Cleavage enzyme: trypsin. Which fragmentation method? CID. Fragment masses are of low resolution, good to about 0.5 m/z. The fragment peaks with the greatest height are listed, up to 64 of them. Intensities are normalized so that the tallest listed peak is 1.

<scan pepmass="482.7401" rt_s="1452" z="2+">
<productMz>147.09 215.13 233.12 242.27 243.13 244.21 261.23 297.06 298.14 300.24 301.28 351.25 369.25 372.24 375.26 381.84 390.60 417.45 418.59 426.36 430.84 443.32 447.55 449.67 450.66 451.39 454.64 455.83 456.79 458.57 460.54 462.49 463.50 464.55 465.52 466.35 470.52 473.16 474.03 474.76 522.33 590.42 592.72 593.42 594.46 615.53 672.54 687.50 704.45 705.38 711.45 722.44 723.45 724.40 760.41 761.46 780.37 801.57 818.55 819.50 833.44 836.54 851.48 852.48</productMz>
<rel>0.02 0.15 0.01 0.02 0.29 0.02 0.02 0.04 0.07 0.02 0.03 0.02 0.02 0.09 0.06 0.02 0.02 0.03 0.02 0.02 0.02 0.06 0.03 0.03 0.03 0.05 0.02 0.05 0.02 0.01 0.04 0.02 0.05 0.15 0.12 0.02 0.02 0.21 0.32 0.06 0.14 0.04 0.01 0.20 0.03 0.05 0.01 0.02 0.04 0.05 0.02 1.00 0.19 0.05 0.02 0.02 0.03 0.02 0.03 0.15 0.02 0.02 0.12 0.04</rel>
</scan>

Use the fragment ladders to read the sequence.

The precursor's neutral mass is 963.466 Da, given m/z 482.7401 and charge 2+.

y series from the C-terminal end, starting value H2O + H+ (19.018):
y ion 375.26: +356.24 = a gap, left open
y ion 522.33: +147.07 = F
y ion 593.42: +71.09 = A
y ion 722.44: +129.02 = E
y ion 851.48: +129.04 = E
MH+ exceeds the last y ion by 112.99, corresponding to L/I

b series, reading in from the N-terminus, initial value a proton (1.007):
b2 243.13: +242.12 = tentatively E + L/I, or K/Q + N, order unknown
b3 372.24: +129.11 = E
b4 443.32: +71.08 = A
b5 590.42: +147.10 = F
b7 818.55: +228.13 = tentatively D + L/I, or E + V, or M + P, or N + N, order unknown
MH+ minus water minus the last b ion: 127.91 = K/Q

Combined: LEEAF[gap 228.13](K/Q). These steps give only the mass of each gap. Read L as L or I.

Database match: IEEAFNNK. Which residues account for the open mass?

Gap 228.13 -> NN (228.086)
The peptide's calculated mass is 963.466 Da.

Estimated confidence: 0.99
Peak annotations:
375.26: y3+
522.33: y4+
593.42: y5+
722.44: y6+
851.48: y7+
243.13: b2+
372.24: b3+
443.32: b4+
590.42: b5+
818.55: b7+
705.38: y6-NH3+
215.13: a2+
474.03: precursor-H2O++
594.46: y5+ iso1
723.45: y6+ iso1
852.48: y7+ iso1